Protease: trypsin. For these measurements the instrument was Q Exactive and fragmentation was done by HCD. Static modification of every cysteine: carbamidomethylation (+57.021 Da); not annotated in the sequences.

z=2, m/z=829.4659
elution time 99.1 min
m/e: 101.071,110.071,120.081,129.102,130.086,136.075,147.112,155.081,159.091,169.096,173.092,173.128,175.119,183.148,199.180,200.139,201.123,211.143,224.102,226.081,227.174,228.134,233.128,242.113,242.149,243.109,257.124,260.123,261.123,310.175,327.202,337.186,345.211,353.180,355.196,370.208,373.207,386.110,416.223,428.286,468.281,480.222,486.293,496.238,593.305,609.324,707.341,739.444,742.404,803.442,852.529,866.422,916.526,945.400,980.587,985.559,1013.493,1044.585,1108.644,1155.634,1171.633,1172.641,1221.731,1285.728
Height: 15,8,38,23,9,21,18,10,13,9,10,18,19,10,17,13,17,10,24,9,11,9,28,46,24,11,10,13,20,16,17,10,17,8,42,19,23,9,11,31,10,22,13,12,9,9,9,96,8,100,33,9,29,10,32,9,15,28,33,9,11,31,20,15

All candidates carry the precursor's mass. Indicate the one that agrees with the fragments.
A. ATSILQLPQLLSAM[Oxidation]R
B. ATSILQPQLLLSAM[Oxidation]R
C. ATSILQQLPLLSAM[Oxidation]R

Answer: C
The b and y ion matches total 10 for A, 10 for B and 13 for C.

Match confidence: 0.99
Ion assignments: 175.119 -> y1; 480.222 -> y4; 593.305 -> y5; 803.442 -> y7; 916.526 -> y8; 1044.585 -> y9; 1172.641 -> y10; 1285.728 -> y11; 173.092 -> b2; 260.123 -> b3; 373.207 -> b4; 486.293 -> b5; 742.404 -> b7; 416.223 -> y4-CH4SO; 739.444 -> y7-CH4SO; 852.529 -> y8-CH4SO; 980.587 -> y9-CH4SO; 1108.644 -> y10-CH4SO; 1221.731 -> y11-CH4SO; 155.081 -> b2-H2O; 242.113 -> b3-H2O; 355.196 -> b4-H2O; 468.281 -> b5-H2O; 345.211 -> a4; 370.208 -> LQQ internal; 101.071 -> immonium Q